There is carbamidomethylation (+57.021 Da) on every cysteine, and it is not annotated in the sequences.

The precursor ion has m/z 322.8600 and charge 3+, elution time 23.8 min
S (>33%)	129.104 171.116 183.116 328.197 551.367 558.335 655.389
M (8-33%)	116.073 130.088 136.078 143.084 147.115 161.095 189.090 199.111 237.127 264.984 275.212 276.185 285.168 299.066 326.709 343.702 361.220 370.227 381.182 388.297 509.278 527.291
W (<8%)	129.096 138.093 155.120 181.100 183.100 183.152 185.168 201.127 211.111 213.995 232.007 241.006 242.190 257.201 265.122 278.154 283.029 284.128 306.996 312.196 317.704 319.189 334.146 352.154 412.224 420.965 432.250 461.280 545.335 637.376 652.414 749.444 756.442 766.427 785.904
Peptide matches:
1. LPTPPGEKK: 0.99
Chemical formula: C44H75N11O13 | Bonds covered: 7 of 8 | Source protein: Valine--tRNA ligase (VARS1, P26640) | Protein positions: 282-290 | Protein's organism: Homo sapiens | Stretches of unproven order: G6-E7
Interpreted peaks: 655.389 = y6 | 129.104 = y1-H2O | 328.197 = y6²⁺ | 558.335 = y5 | 285.168 = y8³⁺ | 275.212 = y2 | 147.115 = y1 | 130.088 = y1-NH3 | 509.278 = int PPGEK | 381.182 = int PPGE | 637.376 = y6-H2O | 461.280 = y4 | 412.224 = int PGEK | 183.152 = a2 | 756.442 = y7 | 284.128 = int PGE | 257.201 = y2-H2O | 319.189 = y6-H2O²⁺ | 312.196 = b3

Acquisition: Organism(s): Homo sapiens. Dissociation method: HCD.